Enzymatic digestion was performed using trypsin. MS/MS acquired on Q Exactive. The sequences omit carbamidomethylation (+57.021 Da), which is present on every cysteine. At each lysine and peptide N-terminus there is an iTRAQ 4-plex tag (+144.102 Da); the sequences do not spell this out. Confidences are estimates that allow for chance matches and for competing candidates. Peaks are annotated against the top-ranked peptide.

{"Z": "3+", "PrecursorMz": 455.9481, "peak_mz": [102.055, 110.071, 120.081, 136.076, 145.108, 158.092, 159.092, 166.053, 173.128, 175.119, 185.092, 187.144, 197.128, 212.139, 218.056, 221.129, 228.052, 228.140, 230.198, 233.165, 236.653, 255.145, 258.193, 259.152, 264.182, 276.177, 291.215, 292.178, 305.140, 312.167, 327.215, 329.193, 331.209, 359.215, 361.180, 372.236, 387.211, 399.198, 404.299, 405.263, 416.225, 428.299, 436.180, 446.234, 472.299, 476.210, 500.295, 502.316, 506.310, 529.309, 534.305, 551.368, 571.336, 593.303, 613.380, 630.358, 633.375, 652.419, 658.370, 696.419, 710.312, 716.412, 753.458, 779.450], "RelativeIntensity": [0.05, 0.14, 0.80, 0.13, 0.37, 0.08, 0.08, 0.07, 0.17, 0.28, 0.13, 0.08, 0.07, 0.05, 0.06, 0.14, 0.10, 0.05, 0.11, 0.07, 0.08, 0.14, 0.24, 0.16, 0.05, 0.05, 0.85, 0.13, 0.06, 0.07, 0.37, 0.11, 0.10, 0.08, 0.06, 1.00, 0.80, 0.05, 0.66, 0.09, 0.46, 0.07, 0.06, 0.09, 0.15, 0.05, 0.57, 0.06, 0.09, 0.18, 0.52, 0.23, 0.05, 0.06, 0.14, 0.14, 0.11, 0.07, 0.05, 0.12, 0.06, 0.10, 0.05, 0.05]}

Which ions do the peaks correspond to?
120.081,imm F
145.108,intact tag
259.152,b1
291.215,y1
327.215,y7³⁺
359.215,a2
387.211,b2
404.299,y2
472.299,a3
500.295,b3
551.368,y3
613.380,b4
652.419,y4
696.419,b5-H2O
753.458,y5

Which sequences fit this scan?
NQILTTFIK (prob. 99%)